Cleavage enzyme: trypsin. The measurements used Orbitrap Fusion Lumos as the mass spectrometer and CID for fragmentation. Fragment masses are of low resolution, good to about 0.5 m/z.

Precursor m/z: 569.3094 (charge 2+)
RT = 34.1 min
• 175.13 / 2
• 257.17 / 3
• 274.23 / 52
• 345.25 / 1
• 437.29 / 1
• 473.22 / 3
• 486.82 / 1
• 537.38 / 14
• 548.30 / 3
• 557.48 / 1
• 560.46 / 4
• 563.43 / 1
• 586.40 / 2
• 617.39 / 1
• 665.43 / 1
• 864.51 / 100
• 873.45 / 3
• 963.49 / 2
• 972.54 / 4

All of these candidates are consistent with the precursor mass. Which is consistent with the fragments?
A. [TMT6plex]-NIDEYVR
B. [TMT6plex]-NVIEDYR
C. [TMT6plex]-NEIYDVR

Selected: C, [TMT6plex]-NEIYDVR. Compare the matched b and y ions: 5 for A, 2 for B and 7 for C.

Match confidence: firm
Fragment annotation: 175.13 [y1], 257.17 [y2-17], 274.23 [y2], 473.22 [b2], 560.46 [parent-18^2], 586.40 [b3], 864.51 [b5], 963.49 [b6]